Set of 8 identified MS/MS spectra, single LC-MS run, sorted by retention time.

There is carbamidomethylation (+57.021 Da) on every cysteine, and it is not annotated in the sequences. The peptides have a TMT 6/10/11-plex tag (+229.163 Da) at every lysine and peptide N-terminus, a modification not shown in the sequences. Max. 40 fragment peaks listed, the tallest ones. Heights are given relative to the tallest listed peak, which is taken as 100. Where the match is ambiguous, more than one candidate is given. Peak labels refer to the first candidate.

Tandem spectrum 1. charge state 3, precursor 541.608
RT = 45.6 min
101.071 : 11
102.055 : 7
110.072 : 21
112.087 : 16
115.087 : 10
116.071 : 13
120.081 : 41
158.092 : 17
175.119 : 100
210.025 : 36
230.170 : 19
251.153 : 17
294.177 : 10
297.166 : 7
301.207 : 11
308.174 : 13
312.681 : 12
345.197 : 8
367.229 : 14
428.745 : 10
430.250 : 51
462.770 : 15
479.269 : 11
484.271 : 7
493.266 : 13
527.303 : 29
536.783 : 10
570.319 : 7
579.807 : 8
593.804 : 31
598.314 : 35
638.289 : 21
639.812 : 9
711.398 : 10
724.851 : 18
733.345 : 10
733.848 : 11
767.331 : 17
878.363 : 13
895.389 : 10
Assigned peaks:
| m/z | ion |
|---|---|
| 175.12 | y(1) |
| 638.29 | y(5) |
| 767.33 | y(6) |
| 895.39 | y(7) |
| 639.81 | y(10)^2 |
| 345.20 | b(1) |
| 251.15 | b(2)^2 |
| 308.17 | b(3)^2 |
| 428.75 | b(5)^2 |
| 493.27 | b(6)^2 |
| 536.78 | b(7)^2 |
| 593.80 | b(8)^2 |
| 724.85 | b(10)^2 |
| 158.09 | y(1)-NH3 |
| 878.36 | y(7)-NH3 |
| 484.27 | b(2)-NH3 |
| 598.31 | b(3)-NH3 |
| 711.40 | b(4)-NH3 |
| 101.07 | Q immonium |
| 102.06 | E immonium |
| 112.09 | R-NH3 immonium |
| 120.08 | F immonium |
| 230.17 | tag ion |
Proposed peptide: DRNIQESNFDR
Estimated probability: 99%
Alternatives: n/a
Matched intensity: 62% | Organism: Mus musculus | Residues whose order the peaks leave open: F9-D10

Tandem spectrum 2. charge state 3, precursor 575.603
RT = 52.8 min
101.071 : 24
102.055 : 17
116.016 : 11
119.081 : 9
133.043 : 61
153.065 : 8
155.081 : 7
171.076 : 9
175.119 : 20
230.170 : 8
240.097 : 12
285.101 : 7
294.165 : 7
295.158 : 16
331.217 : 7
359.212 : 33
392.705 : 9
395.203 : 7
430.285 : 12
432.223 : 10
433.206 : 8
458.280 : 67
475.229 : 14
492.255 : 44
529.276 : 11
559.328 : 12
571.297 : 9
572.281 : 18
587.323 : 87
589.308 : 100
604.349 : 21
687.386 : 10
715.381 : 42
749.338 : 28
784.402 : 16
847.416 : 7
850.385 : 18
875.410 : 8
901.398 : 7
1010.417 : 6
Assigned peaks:
| m/z | ion |
|---|---|
| 175.12 | y(1) |
| 395.20 | y(3) |
| 492.26 | y(4) |
| 589.31 | y(5) |
| 295.16 | y(5)^2 |
| 749.34 | y(6) |
| 850.39 | y(7) |
| 1010.42 | y(8) |
| 359.21 | b(1) |
| 458.28 | b(2) |
| 587.32 | b(3) |
| 715.38 | b(4) |
| 875.41 | b(5) |
| 475.23 | y(4)-NH3 |
| 572.28 | y(5)-NH3 |
| 331.22 | a(1) |
| 430.29 | a(2) |
| 559.33 | a(3) |
| 687.39 | a(4) |
| 847.42 | a(5) |
| 155.08 | int PG |
| 101.07 | Q immonium |
| 102.06 | E immonium |
| 133.04 | C(cam) immonium |
| 230.17 | tag ion |
Proposed peptide: EVEQCTCPPGYR
Estimated probability: 99%
Alternatives: n/a
Matched intensity: 82% | Organism: Mus musculus | Residues whose order the peaks leave open: G10-Y11

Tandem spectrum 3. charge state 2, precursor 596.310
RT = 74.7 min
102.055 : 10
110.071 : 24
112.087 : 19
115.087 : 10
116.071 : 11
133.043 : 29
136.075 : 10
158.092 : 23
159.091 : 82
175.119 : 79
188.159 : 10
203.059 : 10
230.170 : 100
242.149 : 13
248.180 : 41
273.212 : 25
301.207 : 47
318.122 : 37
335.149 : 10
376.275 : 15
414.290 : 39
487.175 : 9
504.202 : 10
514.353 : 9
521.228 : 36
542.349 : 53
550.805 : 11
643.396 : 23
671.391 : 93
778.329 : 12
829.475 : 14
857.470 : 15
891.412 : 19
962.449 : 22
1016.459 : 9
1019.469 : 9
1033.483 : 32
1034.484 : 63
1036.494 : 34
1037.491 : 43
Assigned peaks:
| m/z | ion |
|---|---|
| 175.12 | y(1) |
| 335.15 | y(2) |
| 521.23 | y(3) |
| 778.33 | y(5) |
| 891.41 | y(6) |
| 301.21 | b(1) |
| 414.29 | b(2) |
| 542.35 | b(3) |
| 671.39 | b(4) |
| 857.47 | b(5) |
| 158.09 | y(1)-NH3 |
| 318.12 | y(2)-NH3 |
| 504.20 | y(3)-NH3 |
| 273.21 | a(1) |
| 514.35 | a(3) |
| 643.40 | a(4) |
| 829.48 | a(5) |
| 242.15 | int LQ |
| 102.06 | E immonium |
| 112.09 | R-NH3 immonium |
| 133.04 | C(cam) immonium |
| 159.09 | W immonium |
| 230.17 | tag ion |
Proposed peptide: ALQEWCR
Estimated probability: 99%
Alternatives: n/a
Matched intensity: 69% | Organism: Mus musculus | Residues whose order the peaks leave open: none

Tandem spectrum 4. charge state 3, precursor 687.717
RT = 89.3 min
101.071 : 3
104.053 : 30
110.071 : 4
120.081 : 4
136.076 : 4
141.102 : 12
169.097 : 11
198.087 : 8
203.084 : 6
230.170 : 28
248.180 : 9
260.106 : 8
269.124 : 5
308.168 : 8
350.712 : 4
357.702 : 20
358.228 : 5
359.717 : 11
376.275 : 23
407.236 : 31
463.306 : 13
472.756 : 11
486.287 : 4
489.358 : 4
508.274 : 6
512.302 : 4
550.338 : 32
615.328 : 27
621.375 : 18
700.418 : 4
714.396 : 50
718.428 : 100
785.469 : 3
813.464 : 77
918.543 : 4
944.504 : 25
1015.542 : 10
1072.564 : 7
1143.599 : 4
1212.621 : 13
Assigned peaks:
| m/z | ion |
|---|---|
| 376.28 | y(1) |
| 463.31 | y(2) |
| 550.34 | y(3) |
| 621.38 | y(4) |
| 718.43 | y(5) |
| 359.72 | y(5)^2 |
| 918.54 | y(7) |
| 358.23 | b(1) |
| 486.29 | b(2) |
| 615.33 | b(3) |
| 714.40 | b(4) |
| 813.46 | b(5) |
| 944.50 | b(6) |
| 1015.54 | b(7) |
| 1072.56 | b(8) |
| 1143.60 | b(9) |
| 700.42 | y(5)-H2O |
| 350.71 | y(5)-H2O^2 |
| 1212.62 | b(10)-H2O |
| 785.47 | a(5) |
| 141.10 | int PA-CO |
| 169.10 | int PA |
| 203.08 | int MA |
| 260.11 | int MAG |
| 101.07 | Q immonium |
| 104.05 | M immonium |
| 230.17 | tag ion |
Proposed peptide: QQEVVMAGASLPASSK
Estimated probability: 99%
Alternatives: n/a
Matched intensity: 82% | Organism: Mus musculus | Residues whose order the peaks leave open: S10-L11

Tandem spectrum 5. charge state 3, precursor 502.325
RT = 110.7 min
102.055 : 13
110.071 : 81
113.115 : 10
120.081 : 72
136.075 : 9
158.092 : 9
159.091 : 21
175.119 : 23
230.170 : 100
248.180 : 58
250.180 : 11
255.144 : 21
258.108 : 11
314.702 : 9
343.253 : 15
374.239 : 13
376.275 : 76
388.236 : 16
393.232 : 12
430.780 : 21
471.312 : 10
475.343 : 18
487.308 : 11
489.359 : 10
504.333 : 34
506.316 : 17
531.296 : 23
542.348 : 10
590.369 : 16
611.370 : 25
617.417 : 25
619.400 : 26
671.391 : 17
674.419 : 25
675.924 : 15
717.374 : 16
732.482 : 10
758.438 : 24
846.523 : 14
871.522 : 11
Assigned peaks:
| m/z | ion |
|---|---|
| 376.28 | y(1) |
| 504.33 | y(2) |
| 617.42 | y(3) |
| 343.25 | b(1) |
| 250.18 | b(2)^2 |
| 314.70 | b(3)^2 |
| 388.24 | b(4)^2 |
| 487.31 | y(2)-NH3 |
| 611.37 | b(3)-NH3 |
| 758.44 | b(4)-NH3 |
| 871.52 | b(5)-NH3 |
| 102.06 | E immonium |
| 120.08 | F immonium |
| 230.17 | tag ion |
Proposed peptide: IREFILQK
Estimated probability: 99%
Alternatives: n/a
Matched intensity: 46% | Organism: Mus musculus | Residues whose order the peaks leave open: none

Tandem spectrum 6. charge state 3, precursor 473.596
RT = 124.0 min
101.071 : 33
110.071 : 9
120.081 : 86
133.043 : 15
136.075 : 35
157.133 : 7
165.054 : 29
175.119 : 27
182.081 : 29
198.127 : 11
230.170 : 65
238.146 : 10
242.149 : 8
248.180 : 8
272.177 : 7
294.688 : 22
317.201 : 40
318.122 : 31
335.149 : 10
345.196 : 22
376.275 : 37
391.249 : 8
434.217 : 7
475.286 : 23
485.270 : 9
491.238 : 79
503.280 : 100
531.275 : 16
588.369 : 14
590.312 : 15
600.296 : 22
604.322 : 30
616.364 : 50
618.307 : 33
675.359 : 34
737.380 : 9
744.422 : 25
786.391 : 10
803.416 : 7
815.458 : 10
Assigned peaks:
| m/z | ion |
|---|---|
| 175.12 | y(1) |
| 335.15 | y(2) |
| 434.22 | y(3) |
| 491.24 | y(4) |
| 604.32 | y(5) |
| 675.36 | y(6) |
| 803.42 | y(7) |
| 317.20 | b(1) |
| 503.28 | b(2) |
| 616.36 | b(3) |
| 744.42 | b(4) |
| 815.46 | b(5) |
| 318.12 | y(2)-NH3 |
| 786.39 | y(7)-NH3 |
| 485.27 | b(2)-H2O |
| 475.29 | a(2) |
| 588.37 | a(3) |
| 242.15 | int IQ |
| 101.07 | Q immonium |
| 133.04 | C(cam) immonium |
| 230.17 | tag ion |
Proposed peptide: SWIQALGVCR
Estimated probability: 99%
Alternatives: n/a
Matched intensity: 60% | Organism: Mus musculus | Residues whose order the peaks leave open: none

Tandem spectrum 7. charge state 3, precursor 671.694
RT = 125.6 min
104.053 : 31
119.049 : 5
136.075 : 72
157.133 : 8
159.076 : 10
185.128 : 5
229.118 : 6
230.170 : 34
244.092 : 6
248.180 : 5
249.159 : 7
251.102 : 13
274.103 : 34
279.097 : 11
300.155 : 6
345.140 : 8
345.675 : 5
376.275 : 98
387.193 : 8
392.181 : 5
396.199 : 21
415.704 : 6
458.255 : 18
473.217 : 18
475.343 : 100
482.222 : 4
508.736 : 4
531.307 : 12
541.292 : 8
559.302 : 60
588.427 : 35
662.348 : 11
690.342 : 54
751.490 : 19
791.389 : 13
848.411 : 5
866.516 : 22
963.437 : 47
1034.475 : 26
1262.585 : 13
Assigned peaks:
| m/z | ion |
|---|---|
| 376.28 | y(1) |
| 475.34 | y(2) |
| 588.43 | y(3) |
| 751.49 | y(4) |
| 866.52 | y(5) |
| 458.26 | b(3) |
| 559.30 | b(4) |
| 690.34 | b(5) |
| 791.39 | b(6) |
| 848.41 | b(7) |
| 963.44 | b(8) |
| 1034.48 | b(9) |
| 1262.59 | b(11) |
| 541.29 | b(4)-H2O |
| 531.31 | a(4) |
| 662.35 | a(5) |
| 157.13 | int AI-CO |
| 159.08 | int TG |
| 185.13 | int AI |
| 229.12 | int ID |
| 244.09 | int GDA |
| 251.10 | int DY-CO |
| 274.10 | int TGD |
| 279.10 | int DY |
| 300.16 | int DAI |
| 345.14 | int TGDA |
| 392.18 | int IDY |
| 104.05 | M immonium |
| 136.08 | Y immonium |
| 230.17 | tag ion |
Proposed peptide: GGNTMTGDAIDYLVK
Estimated probability: 99%
Alternatives: n/a
Matched intensity: 90% | Organism: Mus musculus | Residues whose order the peaks leave open: G1-N3

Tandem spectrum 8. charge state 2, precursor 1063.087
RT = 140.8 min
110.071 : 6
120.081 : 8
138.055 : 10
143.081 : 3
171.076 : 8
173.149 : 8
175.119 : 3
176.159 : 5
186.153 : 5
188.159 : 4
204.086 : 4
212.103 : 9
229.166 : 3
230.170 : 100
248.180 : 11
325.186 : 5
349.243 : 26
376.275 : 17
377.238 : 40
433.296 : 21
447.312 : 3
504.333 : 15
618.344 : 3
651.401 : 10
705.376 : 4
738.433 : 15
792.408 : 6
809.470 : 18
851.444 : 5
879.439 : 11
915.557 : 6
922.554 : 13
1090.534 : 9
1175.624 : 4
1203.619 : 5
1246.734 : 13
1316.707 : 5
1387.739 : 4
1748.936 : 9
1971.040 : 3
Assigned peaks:
| m/z | ion |
|---|---|
| 376.28 | y(1) |
| 433.30 | y(2) |
| 504.33 | y(3) |
| 651.40 | y(4) |
| 738.43 | y(5) |
| 809.47 | y(6) |
| 922.55 | y(7) |
| 1246.73 | y(10) |
| 1748.94 | y(16) |
| 377.24 | b(1) |
| 618.34 | b(4) |
| 705.38 | b(5) |
| 792.41 | b(6) |
| 879.44 | b(7) |
| 1090.53 | b(9) |
| 1203.62 | b(10) |
| 1316.71 | b(11) |
| 1387.74 | b(12) |
| 349.24 | a(1) |
| 851.44 | a(7) |
| 1175.62 | a(10) |
| 212.10 | int PN |
| 325.19 | int PNI |
| 120.08 | F immonium |
| 230.17 | tag ion |
Proposed peptide: FPSGSSSPNILASFAGK
Estimated probability: 99%
Alternatives: n/a
Matched intensity: 82% | Organism: Mus musculus | Residues whose order the peaks leave open: P2-G4, P8-N9

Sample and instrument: Sample: Mus musculus. Recorded for this sample: material: primary lung fibroblasts; tmt channels: control, hypoosmotic, hyperosmotic, low temperature, high temperature (duplicates) mixed in one run. Enzyme: trypsin. The measurements used Q Exactive as the mass spectrometer and HCD for fragmentation.